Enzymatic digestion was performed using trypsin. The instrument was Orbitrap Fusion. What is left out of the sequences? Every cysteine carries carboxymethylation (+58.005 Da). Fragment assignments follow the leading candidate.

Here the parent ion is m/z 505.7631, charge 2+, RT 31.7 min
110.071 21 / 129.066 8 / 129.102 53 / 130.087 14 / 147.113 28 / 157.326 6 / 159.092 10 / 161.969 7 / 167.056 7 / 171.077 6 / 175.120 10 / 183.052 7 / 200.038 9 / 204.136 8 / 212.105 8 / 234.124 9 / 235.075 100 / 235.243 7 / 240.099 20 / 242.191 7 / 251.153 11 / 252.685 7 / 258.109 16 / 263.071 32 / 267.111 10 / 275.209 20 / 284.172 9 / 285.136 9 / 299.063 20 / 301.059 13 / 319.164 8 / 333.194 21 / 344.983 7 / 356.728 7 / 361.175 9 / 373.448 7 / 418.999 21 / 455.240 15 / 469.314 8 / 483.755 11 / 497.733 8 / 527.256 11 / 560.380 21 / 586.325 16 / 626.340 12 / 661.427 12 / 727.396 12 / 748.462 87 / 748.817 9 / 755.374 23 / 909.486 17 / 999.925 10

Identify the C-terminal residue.
K, that is, lysine.

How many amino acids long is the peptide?
A total of 9 residues.

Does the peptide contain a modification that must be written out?
No, there is none to report.

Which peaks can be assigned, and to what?
ion	m/z
y1	147.113
y2	275.209
y5	560.380
y6	661.427
y7	748.462
y8++	455.240
b2	263.071
y1-H2O	129.102
y1-NH3	130.087
a2	235.075
int STTA	361.175

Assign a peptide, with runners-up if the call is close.
TCSTTALKK
Reliability: confident, 99%
Close rivals: none

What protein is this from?
Heterochromatin protein 1-binding protein 3 (HP1BP3, Q5SSJ5), residues 358 to 366.

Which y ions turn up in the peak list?
y1, y2, y5, y6, y7 and y8.

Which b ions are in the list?
b2.

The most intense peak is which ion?
The signal at m/z 235.075 corresponds to a2, namely the first 2 residues (TC), charge 1+, minus CO.